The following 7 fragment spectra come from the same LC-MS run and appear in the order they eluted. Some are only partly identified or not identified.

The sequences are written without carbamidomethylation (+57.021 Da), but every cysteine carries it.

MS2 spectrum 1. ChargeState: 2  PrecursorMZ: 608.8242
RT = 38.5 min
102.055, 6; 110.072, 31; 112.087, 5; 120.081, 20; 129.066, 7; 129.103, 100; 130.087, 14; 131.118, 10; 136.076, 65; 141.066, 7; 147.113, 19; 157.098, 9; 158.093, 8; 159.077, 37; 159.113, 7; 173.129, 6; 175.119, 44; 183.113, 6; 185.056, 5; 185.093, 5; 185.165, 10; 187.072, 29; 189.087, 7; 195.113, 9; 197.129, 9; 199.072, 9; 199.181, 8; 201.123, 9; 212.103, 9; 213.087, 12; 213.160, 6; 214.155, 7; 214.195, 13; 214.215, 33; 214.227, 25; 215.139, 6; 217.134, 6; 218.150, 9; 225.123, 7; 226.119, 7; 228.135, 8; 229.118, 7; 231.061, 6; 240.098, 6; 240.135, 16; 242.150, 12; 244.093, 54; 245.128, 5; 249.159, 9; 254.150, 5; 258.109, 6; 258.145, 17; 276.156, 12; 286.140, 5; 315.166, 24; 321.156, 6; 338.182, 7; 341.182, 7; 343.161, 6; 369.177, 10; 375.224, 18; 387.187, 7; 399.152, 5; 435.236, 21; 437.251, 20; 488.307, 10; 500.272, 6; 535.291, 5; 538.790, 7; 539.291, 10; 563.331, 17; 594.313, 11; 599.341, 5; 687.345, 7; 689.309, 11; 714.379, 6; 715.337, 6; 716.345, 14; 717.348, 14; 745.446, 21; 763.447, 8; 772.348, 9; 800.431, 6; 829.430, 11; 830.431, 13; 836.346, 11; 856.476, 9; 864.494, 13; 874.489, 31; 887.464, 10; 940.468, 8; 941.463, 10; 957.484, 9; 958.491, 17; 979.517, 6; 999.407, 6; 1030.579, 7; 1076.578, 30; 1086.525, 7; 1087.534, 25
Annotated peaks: no assignments
Proposed peptide: unassigned

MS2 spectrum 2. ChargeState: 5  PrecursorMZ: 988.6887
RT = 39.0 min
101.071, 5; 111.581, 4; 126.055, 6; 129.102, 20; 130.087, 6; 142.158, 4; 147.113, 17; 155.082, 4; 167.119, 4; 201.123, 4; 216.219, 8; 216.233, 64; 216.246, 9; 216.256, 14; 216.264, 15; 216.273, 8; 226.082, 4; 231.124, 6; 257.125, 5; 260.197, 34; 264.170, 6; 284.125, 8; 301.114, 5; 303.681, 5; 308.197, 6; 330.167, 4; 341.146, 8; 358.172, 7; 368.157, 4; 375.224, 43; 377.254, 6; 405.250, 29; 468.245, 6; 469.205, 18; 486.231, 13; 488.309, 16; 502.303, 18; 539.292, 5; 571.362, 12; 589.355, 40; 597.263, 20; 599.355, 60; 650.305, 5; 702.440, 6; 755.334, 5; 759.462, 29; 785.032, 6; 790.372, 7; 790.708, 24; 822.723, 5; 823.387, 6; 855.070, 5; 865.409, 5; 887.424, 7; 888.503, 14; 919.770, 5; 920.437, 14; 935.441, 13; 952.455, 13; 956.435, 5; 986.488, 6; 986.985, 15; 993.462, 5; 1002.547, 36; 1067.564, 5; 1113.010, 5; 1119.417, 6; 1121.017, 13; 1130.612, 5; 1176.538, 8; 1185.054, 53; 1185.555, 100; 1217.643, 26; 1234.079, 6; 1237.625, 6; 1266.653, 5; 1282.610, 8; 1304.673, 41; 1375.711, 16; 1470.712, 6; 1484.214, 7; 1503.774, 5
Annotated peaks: no assignments
Proposed peptide: none found

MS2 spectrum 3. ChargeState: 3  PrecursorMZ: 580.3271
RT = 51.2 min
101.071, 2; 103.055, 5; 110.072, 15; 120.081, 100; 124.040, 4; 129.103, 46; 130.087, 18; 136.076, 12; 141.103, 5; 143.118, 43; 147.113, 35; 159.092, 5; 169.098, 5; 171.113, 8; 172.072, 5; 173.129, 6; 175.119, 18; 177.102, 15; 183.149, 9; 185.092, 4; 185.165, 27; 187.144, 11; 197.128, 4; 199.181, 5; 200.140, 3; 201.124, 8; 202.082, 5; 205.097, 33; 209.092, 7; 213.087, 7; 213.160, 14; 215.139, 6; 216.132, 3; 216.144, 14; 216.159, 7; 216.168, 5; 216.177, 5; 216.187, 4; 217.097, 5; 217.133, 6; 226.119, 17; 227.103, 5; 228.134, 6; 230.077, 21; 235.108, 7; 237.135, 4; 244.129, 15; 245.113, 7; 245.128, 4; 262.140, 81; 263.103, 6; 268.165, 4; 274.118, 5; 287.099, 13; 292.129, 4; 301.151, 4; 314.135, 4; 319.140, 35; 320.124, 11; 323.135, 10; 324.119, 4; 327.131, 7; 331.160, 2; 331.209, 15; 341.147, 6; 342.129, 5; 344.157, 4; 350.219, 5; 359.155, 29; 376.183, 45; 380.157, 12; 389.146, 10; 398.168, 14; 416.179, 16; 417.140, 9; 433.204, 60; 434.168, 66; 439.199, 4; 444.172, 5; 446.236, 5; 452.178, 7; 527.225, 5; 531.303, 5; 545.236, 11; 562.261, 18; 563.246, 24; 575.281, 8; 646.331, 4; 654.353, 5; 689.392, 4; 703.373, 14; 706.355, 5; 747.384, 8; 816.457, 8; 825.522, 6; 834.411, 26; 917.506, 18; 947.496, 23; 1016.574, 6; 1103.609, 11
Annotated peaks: no assignments
Proposed peptide: none found

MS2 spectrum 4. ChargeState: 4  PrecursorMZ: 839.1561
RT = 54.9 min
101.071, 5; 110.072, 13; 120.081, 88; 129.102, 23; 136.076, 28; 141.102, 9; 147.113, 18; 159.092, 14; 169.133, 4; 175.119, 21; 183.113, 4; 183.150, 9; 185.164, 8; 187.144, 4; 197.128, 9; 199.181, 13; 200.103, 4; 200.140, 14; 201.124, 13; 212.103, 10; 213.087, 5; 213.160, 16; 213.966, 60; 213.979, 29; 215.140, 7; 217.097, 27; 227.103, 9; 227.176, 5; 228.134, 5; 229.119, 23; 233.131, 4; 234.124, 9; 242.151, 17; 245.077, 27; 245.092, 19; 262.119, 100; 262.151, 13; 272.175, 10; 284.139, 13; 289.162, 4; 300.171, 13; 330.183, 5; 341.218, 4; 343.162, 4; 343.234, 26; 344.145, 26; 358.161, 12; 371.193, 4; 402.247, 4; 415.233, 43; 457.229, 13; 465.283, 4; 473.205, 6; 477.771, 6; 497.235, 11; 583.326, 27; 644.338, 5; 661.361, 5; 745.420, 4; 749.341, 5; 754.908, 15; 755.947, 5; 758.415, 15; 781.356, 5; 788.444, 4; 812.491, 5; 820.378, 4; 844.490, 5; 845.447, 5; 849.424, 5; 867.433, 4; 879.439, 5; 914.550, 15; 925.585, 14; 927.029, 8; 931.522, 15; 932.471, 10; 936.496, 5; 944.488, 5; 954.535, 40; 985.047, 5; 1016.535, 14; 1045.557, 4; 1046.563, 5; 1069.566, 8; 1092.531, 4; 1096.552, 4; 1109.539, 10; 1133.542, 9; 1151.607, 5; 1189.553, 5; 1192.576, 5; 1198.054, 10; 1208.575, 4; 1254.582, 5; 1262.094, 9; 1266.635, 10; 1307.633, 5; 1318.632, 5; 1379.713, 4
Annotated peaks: no assignments
Proposed peptide: no reliable match
Part of the spectrum fits: LWLDGYSVTDAVALR (2+), giving y1 175.119, b2 300.171, y7 745.420, y8 844.490, y9 931.522, y11 1151.607, y12 1266.635, y13 1379.713

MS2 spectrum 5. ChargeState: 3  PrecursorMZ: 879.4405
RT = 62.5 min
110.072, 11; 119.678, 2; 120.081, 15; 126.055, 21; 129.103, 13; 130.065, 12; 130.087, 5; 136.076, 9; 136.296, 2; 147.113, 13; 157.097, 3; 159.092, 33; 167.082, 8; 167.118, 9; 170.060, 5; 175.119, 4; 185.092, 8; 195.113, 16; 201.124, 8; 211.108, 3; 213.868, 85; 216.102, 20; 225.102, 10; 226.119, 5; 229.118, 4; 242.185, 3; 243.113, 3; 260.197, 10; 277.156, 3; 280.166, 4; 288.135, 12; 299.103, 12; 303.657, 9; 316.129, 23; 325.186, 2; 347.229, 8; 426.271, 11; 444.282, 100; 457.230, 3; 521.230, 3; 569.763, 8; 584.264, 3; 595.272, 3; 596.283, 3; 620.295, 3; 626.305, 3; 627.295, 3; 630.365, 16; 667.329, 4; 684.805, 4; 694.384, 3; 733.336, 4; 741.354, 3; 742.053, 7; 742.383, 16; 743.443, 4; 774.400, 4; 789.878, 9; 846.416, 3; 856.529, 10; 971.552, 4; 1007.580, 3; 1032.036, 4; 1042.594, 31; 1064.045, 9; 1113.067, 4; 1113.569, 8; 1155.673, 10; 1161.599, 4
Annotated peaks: no assignments
Proposed peptide: no confident match

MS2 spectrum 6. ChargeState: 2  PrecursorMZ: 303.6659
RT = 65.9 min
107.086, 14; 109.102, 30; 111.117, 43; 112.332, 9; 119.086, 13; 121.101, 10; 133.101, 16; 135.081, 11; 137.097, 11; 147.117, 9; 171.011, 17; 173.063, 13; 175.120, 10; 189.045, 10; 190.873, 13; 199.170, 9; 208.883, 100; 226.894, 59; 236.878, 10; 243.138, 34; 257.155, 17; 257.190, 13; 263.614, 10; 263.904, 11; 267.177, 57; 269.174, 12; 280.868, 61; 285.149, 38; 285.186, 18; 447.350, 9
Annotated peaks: no assignments
Proposed peptide: not identified

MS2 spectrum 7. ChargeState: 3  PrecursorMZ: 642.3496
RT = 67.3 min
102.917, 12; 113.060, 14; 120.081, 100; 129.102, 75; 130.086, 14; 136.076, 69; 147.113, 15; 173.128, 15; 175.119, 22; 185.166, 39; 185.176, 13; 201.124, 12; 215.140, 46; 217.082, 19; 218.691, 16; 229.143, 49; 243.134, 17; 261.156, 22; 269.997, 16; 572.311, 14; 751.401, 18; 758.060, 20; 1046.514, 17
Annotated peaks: no assignments
Proposed peptide: unassigned

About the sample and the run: Proteolysis was carried out with trypsin. Fragmentation = HCD.